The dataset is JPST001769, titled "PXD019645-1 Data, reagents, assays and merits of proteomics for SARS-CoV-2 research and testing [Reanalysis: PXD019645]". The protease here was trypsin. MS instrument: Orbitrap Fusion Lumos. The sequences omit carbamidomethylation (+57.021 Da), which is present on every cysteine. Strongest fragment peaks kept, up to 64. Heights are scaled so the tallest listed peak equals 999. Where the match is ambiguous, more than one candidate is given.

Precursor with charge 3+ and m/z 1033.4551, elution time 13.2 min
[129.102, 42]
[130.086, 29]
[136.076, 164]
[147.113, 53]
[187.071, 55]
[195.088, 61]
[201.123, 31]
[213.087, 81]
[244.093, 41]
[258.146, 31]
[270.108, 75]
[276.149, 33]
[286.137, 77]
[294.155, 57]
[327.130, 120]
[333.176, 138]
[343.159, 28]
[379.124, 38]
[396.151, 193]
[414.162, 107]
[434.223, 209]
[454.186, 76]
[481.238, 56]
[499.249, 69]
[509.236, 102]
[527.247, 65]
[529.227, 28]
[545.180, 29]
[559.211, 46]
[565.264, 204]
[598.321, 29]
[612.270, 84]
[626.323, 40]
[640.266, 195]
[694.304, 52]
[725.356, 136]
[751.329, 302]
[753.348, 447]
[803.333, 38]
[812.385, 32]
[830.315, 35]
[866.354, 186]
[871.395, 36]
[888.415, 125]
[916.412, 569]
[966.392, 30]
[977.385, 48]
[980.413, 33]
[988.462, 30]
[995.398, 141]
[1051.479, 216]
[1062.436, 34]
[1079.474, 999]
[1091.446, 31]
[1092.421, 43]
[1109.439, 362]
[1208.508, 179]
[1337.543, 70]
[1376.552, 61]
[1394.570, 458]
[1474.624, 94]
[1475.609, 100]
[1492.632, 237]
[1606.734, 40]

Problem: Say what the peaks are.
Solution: 147.113 y1; 333.176 y3; 434.223 y4; 565.264 y5; 694.304 y6; 751.329 y7; 866.354 y8; 995.398 y9; 1109.439 y10; 1208.508 y11; 1337.543 y12; 1394.570 y13; 1606.734 y15; 195.088 b2; 294.155 b3; 454.186 b4; 640.266 b5; 753.348 b6; 916.412 b7; 1079.474 b8; 1492.632 b13; 129.102 y1-H2O; 130.086 y1-NH3; 258.146 y2-H2O; 977.385 y9-H2O; 1092.421 y10-NH3; 1376.552 y13-H2O; 276.149 b3-H2O; 1474.624 b13-H2O; 612.270 a5; 725.356 a6; 888.415 a7; 1051.479 a8; 187.071 int(GE); 201.123 int(SL); 213.087 int(PD); 244.093 int(NE); 270.108 int(PDG); 286.137 int(VGE); 327.130 int(PDGG); 343.159 int(EVN); 414.162 int(PDGGS); 527.247 int(PDGGSL); 136.076 Imm-Y

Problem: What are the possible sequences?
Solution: HGVCWIYYPDGGSLVGEVNEDGEMTGEK
Assignment confidence: near certain, 99%

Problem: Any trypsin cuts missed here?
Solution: None were missed.

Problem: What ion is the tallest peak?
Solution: That peak, m/z 1079.474, is b8: the first 8 residues (HGVCWIYY), charge 1+.

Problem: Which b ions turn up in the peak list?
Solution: b2, b3, b4, b5, b6, b7, b8 and b13.

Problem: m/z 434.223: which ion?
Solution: The ion at m/z 434.223 is y4, corresponding to the last 4 residues (TGEK), charge 1+.